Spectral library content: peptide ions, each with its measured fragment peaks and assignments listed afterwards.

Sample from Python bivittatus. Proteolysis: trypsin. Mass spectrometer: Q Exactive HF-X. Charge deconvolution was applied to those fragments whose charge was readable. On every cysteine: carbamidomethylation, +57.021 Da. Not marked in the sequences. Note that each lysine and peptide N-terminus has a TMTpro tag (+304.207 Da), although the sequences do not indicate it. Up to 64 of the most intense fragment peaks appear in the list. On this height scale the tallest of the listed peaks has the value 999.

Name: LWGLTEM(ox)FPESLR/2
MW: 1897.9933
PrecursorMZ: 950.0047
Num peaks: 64
110.072 18
120.081 23 imm. F
159.092 19 imm. W
175.119 108 y1
209.385 17
227.102 16
230.170 60
232.177 18
233.180 41
288.203 19 y2
305.214 109 tag ion
314.134 17 internal-PES
323.225 21
338.182 40
358.209 16 y3-17
375.235 67 y3
390.303 100 a1
418.298 295 b1
429.245 22
451.319 39
530.256 19
558.288 18
576.383 35 a2
584.304 37 y5-17
599.315 34
601.330 61 y5
604.378 71 b2
661.399 51 b3
748.399 43 y6
774.483 67 b4
831.435 55 y7-64
874.986 24
875.536 35 b5
960.479 25 y8-64
972.456 17
986.562 18 b6-18
1004.572 47 b6
1061.525 57 y9-64
1087.611 39 b7-64
1151.608 19 b7
1174.610 28 y10-64
1180.669 40
1198.623 34
1231.632 126 y11-64
1234.680 36 b8-64
1295.630 34 y11
1298.678 17 b8
1417.711 220 y12-64
1481.709 58 y12
1530.794 31
1602.829 32
1605.838 28
1656.842 35
1658.848 30
1673.865 833
1702.865 57
1706.861 16
1722.847 23
1737.863 220
1816.988 46
1835.000 999
1880.987 20
1883.976 29
1898.999 336 p
Confidence in the match: 0.99